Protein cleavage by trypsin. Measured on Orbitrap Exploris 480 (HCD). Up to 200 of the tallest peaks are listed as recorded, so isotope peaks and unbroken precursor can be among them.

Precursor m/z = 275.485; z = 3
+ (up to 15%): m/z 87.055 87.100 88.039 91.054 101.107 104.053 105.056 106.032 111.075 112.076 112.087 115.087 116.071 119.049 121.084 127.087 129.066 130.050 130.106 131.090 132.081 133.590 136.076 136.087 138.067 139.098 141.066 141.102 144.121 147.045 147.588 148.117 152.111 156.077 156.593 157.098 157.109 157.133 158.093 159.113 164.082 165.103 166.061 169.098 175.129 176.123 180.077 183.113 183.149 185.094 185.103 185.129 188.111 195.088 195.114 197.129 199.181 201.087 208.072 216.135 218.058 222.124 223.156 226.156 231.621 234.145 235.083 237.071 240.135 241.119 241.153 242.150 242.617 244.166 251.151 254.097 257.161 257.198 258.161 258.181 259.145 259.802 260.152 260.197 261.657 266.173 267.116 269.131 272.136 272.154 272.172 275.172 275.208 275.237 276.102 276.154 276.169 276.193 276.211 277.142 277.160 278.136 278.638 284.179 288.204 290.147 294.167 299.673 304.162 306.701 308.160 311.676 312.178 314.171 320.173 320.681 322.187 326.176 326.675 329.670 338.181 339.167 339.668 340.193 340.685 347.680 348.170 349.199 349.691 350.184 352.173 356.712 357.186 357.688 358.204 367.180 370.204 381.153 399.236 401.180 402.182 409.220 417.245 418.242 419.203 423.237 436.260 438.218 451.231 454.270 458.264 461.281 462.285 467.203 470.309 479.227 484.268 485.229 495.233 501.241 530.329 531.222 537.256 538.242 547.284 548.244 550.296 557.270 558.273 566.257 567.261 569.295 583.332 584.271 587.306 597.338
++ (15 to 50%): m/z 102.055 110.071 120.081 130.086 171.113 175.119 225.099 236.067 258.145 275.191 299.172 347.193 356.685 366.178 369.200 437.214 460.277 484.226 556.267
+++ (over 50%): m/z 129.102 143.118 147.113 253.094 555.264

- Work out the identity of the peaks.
  88.039 imm. D, 110.071 imm. H, 111.075 imm. H isotope, 112.087 imm. R-NH3, 129.102 a2, 130.106 a2 isotope, 156.593 y2 2+, 157.098 b2, 157.109 y1-H2O, 158.093 y1-NH3, 175.119 y1, 176.123 y1 isotope, 185.103 y3 2+, 242.150 int GIA, 242.617 y4 2+, 269.131 y5-H2O 2+, 278.136 y5 2+, 278.638 y5 2+ isotope, 294.167 y2-H2O, 312.178 y2, 352.173 y3-NH3, 369.200 y3, 370.204 y3 isotope, 381.153 int ADGH, 467.203 y4-NH3, 484.226 y4, 485.229 y4 isotope, 537.256 y5-H2O, 538.242 y5-NH3, 555.264 y5, 556.267 y5 isotope, 557.270 y5 2nd isotope, 558.273 y5 3rd isotope

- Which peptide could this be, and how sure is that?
  VGIADGHR (99%)

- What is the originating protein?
  ATP-dependent 6-phosphofructokinase, platelet type (PFKP, Q01813), residues 435 to 442.

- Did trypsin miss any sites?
  Zero missed sites.